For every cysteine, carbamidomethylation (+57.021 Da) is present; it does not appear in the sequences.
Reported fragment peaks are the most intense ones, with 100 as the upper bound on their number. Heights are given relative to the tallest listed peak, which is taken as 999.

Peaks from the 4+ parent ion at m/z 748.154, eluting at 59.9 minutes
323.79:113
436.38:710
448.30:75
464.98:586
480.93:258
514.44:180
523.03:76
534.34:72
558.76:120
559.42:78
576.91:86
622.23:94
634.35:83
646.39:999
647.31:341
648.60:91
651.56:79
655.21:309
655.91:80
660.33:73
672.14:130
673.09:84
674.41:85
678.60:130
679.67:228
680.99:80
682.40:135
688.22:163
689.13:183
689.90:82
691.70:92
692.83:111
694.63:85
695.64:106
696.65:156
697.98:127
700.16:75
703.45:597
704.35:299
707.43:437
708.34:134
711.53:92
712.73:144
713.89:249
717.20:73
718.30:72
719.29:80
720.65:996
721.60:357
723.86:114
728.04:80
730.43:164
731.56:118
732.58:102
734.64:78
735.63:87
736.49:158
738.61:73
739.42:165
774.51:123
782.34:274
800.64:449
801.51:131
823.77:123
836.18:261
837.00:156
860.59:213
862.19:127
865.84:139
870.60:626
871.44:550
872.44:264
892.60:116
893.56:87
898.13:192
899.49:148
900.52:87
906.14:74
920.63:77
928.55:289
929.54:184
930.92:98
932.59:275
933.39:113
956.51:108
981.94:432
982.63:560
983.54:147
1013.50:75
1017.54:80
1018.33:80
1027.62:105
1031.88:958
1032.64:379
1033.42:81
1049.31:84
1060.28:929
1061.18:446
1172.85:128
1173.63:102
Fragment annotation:
y4	448.30
y6 +PT	646.39
y7 +G	703.45
y8 +A	774.51
y9++ +P	436.38
y10 +G	928.55
y10++	464.98
y11 +V	1027.62
y11++	514.44
y17++	862.19
y20++ +PVD	1017.54
b7	899.49
b8 +G	956.51
b10++ +PV	576.91
b11++ +D	634.35
b16++	932.59
b17++ +V	981.94
b17+++	655.21
b18++ +V	1031.88
b19++ +G	1060.28
b19+++	707.43
b22++ +PAG	1172.85
y6 iso1	647.31
y7 iso1	704.35
b7 iso1	900.52
y10 iso1	929.54
Rank 1: GRFIYYVGPVDPVRDEVVGPAGPTTATR
Estimated probability: 99%
Alternatives: none
Formula: C135H209N37O40; Share of listed intensity explained: 41%; Bond coverage: 12 of 27; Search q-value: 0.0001; Order taken from the database: G1-V7, P9-V10, P12-E16, P23-T24, T25-R28

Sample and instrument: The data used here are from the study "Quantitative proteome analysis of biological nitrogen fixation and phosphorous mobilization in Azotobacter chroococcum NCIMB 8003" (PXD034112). Experimental condition: organism: Azotobacter chroococcum; strain: NCIMB 8003; material: cells. The protein sample was treated with trypsin for digestion. Precursors were fragmented using CID; instrument: Orbitrap Fusion. Fragment masses are of low resolution, good to about 0.5 m/z.